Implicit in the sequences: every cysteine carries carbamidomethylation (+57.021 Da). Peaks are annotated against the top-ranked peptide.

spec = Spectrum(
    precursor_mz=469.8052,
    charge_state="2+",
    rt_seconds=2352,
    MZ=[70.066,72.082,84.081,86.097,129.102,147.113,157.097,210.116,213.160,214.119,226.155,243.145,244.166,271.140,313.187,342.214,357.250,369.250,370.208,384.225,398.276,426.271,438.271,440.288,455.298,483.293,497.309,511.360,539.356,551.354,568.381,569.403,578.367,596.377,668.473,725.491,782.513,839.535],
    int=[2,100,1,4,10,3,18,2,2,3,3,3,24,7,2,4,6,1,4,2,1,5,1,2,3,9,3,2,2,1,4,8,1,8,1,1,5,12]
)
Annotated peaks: 72.082 is immonium V, 244.166 is y2, 157.097 is b2, 839.535 is y9, 129.102 is a2, 569.403 is y5, 271.140 is b4, 357.250 is y3, 782.513 is y8, 370.208 is b5, 342.214 is a5, 86.097 is immonium L/I, 214.119 is b3, 243.145 is a4, 226.155 is y2-H2O, 147.113 is y1, 313.187 is int GGVV, 70.066 is immonium P, 213.160 is int VL, 84.081 is immonium K-NH3, 369.250 is int GVVL, 725.491 is y7, 668.473 is y6
Sequences that fit:
* VGGGVVLLPK, 99%
Modified residues: none
Formula: C44H79N11O11
Mass error: -0.2 ppm
Intensity explained: 83%
Species: Synechocystis sp.
Precursor neutral mass: 937.596 Da
Order not fixed by the main ion series: V6-L7

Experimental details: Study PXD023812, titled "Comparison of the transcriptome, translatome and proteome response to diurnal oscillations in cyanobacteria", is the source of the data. Derived from Synechocystis sp. PCC 6803 substr. GT-I. Conditions of this sample: strain: PCC 6803 substrain GT-I; material: cells; medium: BG-11; setting: turbidostat photobioreactor, artificial day-night light regime, 7% CO2. Proteolysis: trypsin. The instrument in this experiment was Q Exactive HF; ions were fragmented by HCD.